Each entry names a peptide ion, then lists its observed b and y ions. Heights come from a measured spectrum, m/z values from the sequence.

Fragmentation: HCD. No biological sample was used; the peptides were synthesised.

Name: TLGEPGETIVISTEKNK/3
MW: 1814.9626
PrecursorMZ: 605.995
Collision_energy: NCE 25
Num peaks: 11
215.139 190 b2
272.160 40 b3
401.203 60 b4
706.373 30 y6
708.391 679 y13 2+
772.912 30 y14 2+
801.423 999 y15 2+
819.457 30 y7
857.965 20 y16 2+
918.525 20 y8
1132.657 10 y10

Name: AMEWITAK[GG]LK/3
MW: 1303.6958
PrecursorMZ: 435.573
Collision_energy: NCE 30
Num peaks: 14
147.113 90 y1
203.085 270 b2
260.197 190 y2
287.190 10 y4 2+
332.127 310 b3
337.713 50 y5 2+
394.255 20 y6 2+
502.335 450 y3
518.207 170 b4
573.372 619 y4
631.291 40 b5
674.420 999 y5
787.504 240 y6
973.583 50 y7

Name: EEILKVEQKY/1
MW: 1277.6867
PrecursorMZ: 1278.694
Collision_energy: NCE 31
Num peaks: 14
259.092 569 b2
310.176 110 y2
372.177 999 b3
438.235 30 y3
485.261 420 b4
567.277 50 y4
613.356 200 b5
666.346 130 y5
712.424 509 b6
794.441 120 y6
841.467 210 b7
907.525 40 y7
969.525 70 b8
1097.620 50 b9

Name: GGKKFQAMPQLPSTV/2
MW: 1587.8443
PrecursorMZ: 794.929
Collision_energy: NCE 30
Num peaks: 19
118.086 20 y1
219.134 190 y2
243.145 30 b3
306.166 60 y3
371.240 50 b4
403.219 999 y4
424.726 30 b8 2+
516.303 170 y5
518.309 30 b5
537.282 100 b10 2+
593.824 170 b11 2+
646.367 90 b6
717.404 100 b7
741.414 320 y7
848.445 539 b8
872.455 40 y8
945.497 40 b9
1073.556 120 b10
1186.640 679 b11

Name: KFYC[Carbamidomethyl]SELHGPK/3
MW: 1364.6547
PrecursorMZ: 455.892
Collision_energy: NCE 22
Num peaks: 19
219.627 83 y4 2+
276.171 166 b2
301.187 194 y3
438.246 194 y4
439.234 55 b3
464.221 83 y8 2+
533.245 222 b8 2+
545.753 416 y9 2+
551.330 194 y5
561.755 111 b9 2+
599.265 55 b4
610.282 83 b10 2+
619.287 999 y10 2+
680.373 83 y6
686.297 55 b5
767.405 166 y7
815.339 139 b6
927.435 111 y8
928.423 111 b7

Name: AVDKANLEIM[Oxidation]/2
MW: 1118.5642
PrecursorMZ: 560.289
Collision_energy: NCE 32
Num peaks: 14
166.053 999 y1
171.113 80 b2
279.137 430 y2
286.140 20 b3
408.180 10 y3
414.235 30 b4
485.272 60 b5
521.264 20 y4
599.315 90 b6
712.399 120 b7
834.439 10 y7
841.441 220 b8
949.466 90 y8
954.525 70 b9

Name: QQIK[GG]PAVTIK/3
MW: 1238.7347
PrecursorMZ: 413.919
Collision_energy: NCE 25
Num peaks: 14
147.113 80 y1
257.124 70 b2
260.197 40 y2
306.677 110 b4 2+
314.705 250 y6 2+
361.245 130 y3
370.208 60 b3
390.722 10 b6 2+
435.774 110 y7 2+
460.313 160 y4
492.316 30 y8 2+
531.350 150 y5
612.346 20 b4
628.403 999 y6

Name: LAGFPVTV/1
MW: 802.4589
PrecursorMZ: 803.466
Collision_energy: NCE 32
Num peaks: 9
185.128 230 b2
219.134 310 y2
242.150 260 b3
318.202 40 y3
389.218 70 b4
415.255 999 y4
562.324 60 y5
585.340 70 b6
686.387 20 b7

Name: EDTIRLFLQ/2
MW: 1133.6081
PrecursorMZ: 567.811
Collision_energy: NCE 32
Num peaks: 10
147.076 999 y1
260.160 310 y2
615.310 130 b5
676.414 180 y5
728.394 130 b6
789.498 100 y6
875.462 430 b7
890.546 240 y7
988.546 360 b8
1005.573 70 y8

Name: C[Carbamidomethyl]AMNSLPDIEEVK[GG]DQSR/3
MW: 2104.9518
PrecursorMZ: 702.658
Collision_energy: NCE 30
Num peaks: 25
175.119 160 y1
232.075 559 b2
262.151 90 y2
363.116 300 b3
374.191 60 y5 2+
390.210 270 y3
423.725 60 y6 2+
477.158 80 b4
505.237 360 y4
552.768 90 y8 2+
609.310 110 y9 2+
666.823 80 y10 2+
677.275 150 b6
715.350 999 y11 2+
747.374 579 y5
771.892 130 y12 2+
815.408 90 y13 2+
846.443 340 y6
872.429 70 y14 2+
889.354 80 b8
975.485 410 y7
1104.528 360 y8
1217.612 120 y9
1332.639 120 y10
1429.692 569 y11

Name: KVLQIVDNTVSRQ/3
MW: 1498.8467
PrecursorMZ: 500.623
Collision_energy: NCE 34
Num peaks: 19
147.076 120 y1
228.171 40 b2
235.160 40 b4 2+
245.143 30 y4 2+
303.178 60 y2
341.255 80 b3
390.210 999 y3
469.313 270 b4
489.278 689 y4
506.295 40 b9 2+
582.397 500 b5
590.326 210 y5
681.466 100 b6
704.369 160 y6
796.493 110 b7
819.396 280 y7
910.536 60 b8
918.464 30 y8
1011.583 30 b9

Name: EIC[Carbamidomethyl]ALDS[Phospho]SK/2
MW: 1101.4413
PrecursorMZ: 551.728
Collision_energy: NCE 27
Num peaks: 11
147.113 240 y1
234.145 140 y2
243.134 260 b2
401.143 150 y3
403.165 90 b3
430.665 859 y7 2+
474.202 50 b4
516.170 460 y4
629.254 749 y5
700.291 999 y6
860.322 769 y7